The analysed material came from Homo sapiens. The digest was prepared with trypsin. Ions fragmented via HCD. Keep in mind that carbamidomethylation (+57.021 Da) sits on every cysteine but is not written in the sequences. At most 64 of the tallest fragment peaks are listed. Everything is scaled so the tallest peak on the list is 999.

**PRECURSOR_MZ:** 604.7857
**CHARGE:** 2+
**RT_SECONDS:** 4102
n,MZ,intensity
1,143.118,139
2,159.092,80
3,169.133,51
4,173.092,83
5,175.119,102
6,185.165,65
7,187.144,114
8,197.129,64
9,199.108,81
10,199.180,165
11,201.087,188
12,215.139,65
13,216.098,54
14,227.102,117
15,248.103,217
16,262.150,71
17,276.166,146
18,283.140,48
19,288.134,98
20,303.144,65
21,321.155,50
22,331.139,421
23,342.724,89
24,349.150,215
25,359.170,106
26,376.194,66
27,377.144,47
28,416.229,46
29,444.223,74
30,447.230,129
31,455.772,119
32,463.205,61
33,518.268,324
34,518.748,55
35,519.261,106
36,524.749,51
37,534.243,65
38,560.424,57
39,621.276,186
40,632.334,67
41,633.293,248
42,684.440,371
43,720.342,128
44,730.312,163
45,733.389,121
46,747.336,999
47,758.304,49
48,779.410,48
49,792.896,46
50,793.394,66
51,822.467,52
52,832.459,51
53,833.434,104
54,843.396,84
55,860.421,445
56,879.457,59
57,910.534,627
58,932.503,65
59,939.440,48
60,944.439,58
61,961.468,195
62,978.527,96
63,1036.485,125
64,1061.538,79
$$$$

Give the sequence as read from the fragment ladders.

In neutral form, the 2+ precursor at m/z 604.7857 has a mass of 1207.557 Da.

y series read C-terminus first; origin at water plus a proton (19.018):
y1 175.119: +156.101 = R
y2 262.150: +87.031 = S
y3 376.194: +114.044 = N
y4 447.230: +71.036 = A
y5 518.268: +71.038 = A
y6 633.293: +115.025 = D
y7 747.336: +114.043 = N
y8 860.421: +113.085 = L/I
y9 961.468: +101.047 = T
MH+ minus the last y ion: 247.10 = a stretch that the mass alone does not identify

The b series goes from the N-terminus, and its starting value is a proton (1.007):
b? 248.103: +247.096 = a stretch that the mass alone does not identify
b? 349.150: +101.047 = T

Putting the steps together: <gap 247.096>TLNDAANSR. This is not a full sequence. Each L may be isoleucine.

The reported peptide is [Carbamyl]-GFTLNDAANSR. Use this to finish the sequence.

247.096 = [Carbamyl]-GF (calculated 247.096)
Its calculated mass is 1207.558 Da, and the precursor gives 1207.557.

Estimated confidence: 99%
Marked peaks: 175.119 (y(1)+) | 187.144 (internal TL-CO) | 197.129 (internal TL-H2O) | 215.139 (internal TL) | 248.103 (b(2)+) | 262.150 (y(2)+) | 321.155 (a(3)+) | 331.139 (b(3)-H2O+) | 349.150 (b(3)+) | 359.170 (y(3)-NH3+) | 376.194 (y(3)+) | 444.223 (b(4)-H2O+) | 447.230 (y(4)+) | 518.268 (y(5)+) | 633.293 (y(6)+) | 730.312 (y(7)-NH3+) | 747.336 (y(7)+) | 843.396 (y(8)-NH3+) | 860.421 (y(8)+) | 944.439 (y(9)-NH3+) | 961.468 (y(9)+)